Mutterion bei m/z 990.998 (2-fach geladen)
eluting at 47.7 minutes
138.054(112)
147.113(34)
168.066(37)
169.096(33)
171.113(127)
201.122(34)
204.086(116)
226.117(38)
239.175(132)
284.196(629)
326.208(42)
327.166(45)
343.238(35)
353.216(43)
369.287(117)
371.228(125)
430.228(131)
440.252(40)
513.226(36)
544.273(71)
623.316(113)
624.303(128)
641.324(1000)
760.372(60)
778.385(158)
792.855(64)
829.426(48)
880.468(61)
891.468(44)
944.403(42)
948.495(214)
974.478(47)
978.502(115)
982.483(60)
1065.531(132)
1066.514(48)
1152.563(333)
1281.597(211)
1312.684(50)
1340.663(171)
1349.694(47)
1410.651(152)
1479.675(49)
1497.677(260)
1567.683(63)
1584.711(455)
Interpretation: LGLLSSEESSSLHPNGPEK
Certainty: 99%
Chemical formula: C84H137N23O32; Calculated mass: 1979.9800 Da; Explained intensity: 78%; Bonds covered: 15 of 18; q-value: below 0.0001; Measured neutral mass: 1979.981 Da; Stretches of unproven order: L1-G2, G16-E18
Identified fragments: y6 641.324; b3 284.196; y15 1584.711; y11 1152.563; y14 1497.677; y12 1281.597; b13 1340.663; y7 778.385; y13 1410.651; y10 1065.531; y4 430.228; y6-NH3 624.303; b2 171.113; GLLS internal 371.228; y9 978.502; y6-H2O 623.316; y5 544.273; y15²⁺ 792.855; y15-NH3 1567.683; y7-H2O 760.372; precursor-NH3²⁺ 982.483; y14-H2O 1479.675; b8 829.426; y8 891.468; y1 147.113; LS internal 201.122

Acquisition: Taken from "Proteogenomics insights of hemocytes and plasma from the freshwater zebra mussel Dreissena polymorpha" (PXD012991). The sample was obtained from Dreissena polymorpha. Proteins run briefly into SDS-PAGE, excised as a single band, trypsin digested; peptides analysed by LC-MS/MS on a Q Exactive HF. Enzymatic digestion was performed using trypsin.